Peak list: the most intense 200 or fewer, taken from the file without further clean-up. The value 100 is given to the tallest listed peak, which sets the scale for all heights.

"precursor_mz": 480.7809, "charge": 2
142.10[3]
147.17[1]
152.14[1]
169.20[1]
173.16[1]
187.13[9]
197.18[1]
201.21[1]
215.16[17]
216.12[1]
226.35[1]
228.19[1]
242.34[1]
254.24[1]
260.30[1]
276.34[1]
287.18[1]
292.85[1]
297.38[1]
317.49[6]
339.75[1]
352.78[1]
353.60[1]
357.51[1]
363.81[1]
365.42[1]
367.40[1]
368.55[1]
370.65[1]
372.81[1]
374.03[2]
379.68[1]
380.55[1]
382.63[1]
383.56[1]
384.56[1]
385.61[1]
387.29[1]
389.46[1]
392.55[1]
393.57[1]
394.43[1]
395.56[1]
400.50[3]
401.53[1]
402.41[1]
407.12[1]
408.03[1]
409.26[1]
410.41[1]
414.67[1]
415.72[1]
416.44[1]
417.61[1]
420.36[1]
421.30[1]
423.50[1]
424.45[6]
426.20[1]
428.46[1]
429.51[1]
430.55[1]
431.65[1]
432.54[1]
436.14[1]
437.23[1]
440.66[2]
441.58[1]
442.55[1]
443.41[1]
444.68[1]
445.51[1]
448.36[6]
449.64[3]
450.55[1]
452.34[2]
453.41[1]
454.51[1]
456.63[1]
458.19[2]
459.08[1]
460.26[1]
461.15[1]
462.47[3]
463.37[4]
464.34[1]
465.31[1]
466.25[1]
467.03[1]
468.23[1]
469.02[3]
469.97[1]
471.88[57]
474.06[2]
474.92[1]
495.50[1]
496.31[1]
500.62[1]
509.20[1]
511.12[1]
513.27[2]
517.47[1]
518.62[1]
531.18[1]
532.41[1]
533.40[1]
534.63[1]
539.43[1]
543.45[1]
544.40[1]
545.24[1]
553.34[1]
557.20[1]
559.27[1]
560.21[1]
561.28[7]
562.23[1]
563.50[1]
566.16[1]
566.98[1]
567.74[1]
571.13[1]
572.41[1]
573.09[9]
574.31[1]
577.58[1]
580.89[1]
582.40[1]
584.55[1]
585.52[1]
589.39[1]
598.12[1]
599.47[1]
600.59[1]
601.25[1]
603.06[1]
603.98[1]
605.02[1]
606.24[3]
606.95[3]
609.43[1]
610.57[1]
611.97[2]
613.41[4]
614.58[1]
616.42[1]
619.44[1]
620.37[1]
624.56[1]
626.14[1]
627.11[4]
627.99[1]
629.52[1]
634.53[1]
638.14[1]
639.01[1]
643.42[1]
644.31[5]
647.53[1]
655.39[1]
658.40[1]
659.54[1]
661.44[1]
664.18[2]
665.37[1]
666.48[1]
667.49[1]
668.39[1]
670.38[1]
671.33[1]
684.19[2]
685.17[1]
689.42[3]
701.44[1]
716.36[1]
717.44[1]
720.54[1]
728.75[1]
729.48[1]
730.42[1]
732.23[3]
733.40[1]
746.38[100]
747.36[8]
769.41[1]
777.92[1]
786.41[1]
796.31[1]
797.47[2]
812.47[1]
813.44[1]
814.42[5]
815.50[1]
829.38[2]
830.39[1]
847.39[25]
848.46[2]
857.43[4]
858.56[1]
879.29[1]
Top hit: ITGQLMGLK [99%]
Calculated monoisotopic mass: 959.5474 Da; Matched intensity: 60%; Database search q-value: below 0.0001; Protein: 26S proteasome non-ATPase regulatory subunit 7 (BEMITA_LOCUS1076, A0A9P0EW88); Neutral mass: 959.547 Da
Fragment ions:
187.13,a2
215.16,b2
424.45,y8 2+
448.36,y4
471.88,parent-H2O 2+
513.27,b5
561.28,y5
562.23,y5 M+1
644.31,b6
689.42,y6
746.38,y7
747.36,y7 M+1
814.42,b8
815.50,b8 M+1
829.38,y8-H2O
830.39,y8-H2O M+1
847.39,y8
848.46,y8 M+1

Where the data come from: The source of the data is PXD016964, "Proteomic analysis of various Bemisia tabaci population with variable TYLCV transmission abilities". The sample was taken from Bemisia tabaci. Recorded for this sample: material: whole adult insects; medium: cotton seedlings. The protease used was trypsin. Mass spectrometer: LTQ Orbitrap Velos. Expect fragment mass errors of up to 0.5 m/z.